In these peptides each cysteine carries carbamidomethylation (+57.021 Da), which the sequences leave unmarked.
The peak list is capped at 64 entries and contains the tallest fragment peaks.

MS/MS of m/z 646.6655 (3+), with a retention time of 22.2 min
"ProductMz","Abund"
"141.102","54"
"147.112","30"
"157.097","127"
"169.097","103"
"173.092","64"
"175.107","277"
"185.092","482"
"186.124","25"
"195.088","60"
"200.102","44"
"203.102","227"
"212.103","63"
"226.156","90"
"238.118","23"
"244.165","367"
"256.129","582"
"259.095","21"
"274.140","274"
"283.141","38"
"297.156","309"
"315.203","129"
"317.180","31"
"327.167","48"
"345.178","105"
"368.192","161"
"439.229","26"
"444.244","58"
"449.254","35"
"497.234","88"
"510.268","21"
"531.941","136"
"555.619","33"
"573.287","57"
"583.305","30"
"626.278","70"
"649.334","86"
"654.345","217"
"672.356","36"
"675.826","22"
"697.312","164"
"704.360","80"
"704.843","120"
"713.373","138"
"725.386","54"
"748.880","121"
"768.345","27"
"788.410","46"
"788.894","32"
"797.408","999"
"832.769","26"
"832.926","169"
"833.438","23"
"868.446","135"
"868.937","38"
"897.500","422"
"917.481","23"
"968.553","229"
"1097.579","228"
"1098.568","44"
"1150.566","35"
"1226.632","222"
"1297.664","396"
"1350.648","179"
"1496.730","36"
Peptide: TTAAPAQAEEAPKVEEAPK
Reliability: almost certain
Lower-ranked matches: none found
Molecular formula: C83H136N22O31 | Theoretical neutral mass: 1936.9742 Da | Mass error: +0.2 ppm | Bonds covered: 14 of 18 | Protein: TauD/TfdA-like domain-containing protein (SMACR_05898, A0A8S9A128) | Residues: 1113-1131 | Order not shown by the fragments: A6-Q7, E10-A11, P12-K13
Fragment ions:
  141.102 AP-CO internal
  147.112 y1
  169.097 AP internal
  173.092 TA internal
  175.107 a2
  185.092 b2-H2O
  200.102 AQ internal
  203.102 b2
  226.156 y2-H2O
  244.165 y2
  256.129 b3-H2O
  274.140 b3
  297.156 PAQ internal
  315.203 y3
  317.180 a4
  327.167 b4-H2O
  345.178 b4
  368.192 APAQ internal
  444.244 y4
  449.254 y8²⁺
  497.234 PAQAE internal
  555.619 y16³⁺
  573.287 y5
  583.305 PKVEE internal
  626.278 PAQAEE internal
  649.334 y12²⁺
  654.345 y6-H2O
  672.356 y6
  704.360 y13-H2O²⁺
  704.843 y13-NH3²⁺
  748.880 y14²⁺
  788.410 y15-H2O²⁺
  788.894 y15-NH3²⁺
  797.408 y15²⁺
  832.926 y16²⁺
  868.446 y17²⁺
  897.500 y8
  1097.579 y10
  1226.632 y11
  1297.664 y12

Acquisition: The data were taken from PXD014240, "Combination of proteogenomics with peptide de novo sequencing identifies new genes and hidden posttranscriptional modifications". The sample was prepared from Sordaria macrospora. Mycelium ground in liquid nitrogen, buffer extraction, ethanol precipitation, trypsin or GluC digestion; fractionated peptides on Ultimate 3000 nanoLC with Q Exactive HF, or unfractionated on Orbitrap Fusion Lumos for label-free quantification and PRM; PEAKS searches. Sample details: strain: R19027 (wild type); genotype: wild type; genome: PRJNA391581; material: mycelium; time: 7 days; medium: BMM liquid medium; method: trypsin digestion, pH 8. Digested with trypsin.